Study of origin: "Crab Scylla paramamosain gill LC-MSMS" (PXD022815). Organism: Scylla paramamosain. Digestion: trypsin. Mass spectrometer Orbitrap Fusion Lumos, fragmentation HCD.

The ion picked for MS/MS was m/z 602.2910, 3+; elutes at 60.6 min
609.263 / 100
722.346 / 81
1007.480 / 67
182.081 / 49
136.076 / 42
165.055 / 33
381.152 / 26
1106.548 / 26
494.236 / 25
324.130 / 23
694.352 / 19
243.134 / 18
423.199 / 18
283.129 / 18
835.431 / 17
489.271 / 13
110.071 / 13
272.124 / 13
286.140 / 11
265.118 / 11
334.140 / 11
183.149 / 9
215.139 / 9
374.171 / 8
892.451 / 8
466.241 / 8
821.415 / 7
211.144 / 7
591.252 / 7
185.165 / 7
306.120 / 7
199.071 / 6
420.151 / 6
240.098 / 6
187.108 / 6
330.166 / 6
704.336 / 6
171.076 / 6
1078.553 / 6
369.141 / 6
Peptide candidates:
#1 DAHGIDILGDVIESSTY [0.99]
PTMs: none | Mass error: -0.8 ppm | Share of listed intensity explained: 83% | Bonds covered: 11 of 16 | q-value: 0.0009
Fragment annotation:
| m/z | ion |
|---|---|
| 110.07 | immonium H |
| 136.08 | immonium Y |
| 182.08 | y1 |
| 215.14 | int(IE-CO) |
| 243.13 | int(IE) |
| 265.12 | y2-H2O |
| 272.12 | int(GDV) |
| 283.13 | y2 |
| 286.14 | int(GID) |
| 306.12 | b3-H2O |
| 324.13 | b3 |
| 330.17 | int(IES) |
| 381.15 | b4 |
| 423.20 | int(HGID) |
| 466.24 | a5 |
| 494.24 | b5 |
| 591.25 | b6-H2O |
| 609.26 | b6 |
| 694.35 | a7 |
| 704.34 | b7-H2O |
| 722.35 | b7 |
| 835.43 | b8 |
| 892.45 | b9 |
| 1007.48 | b10 |
| 1078.55 | a11 |
| 1106.55 | b11 |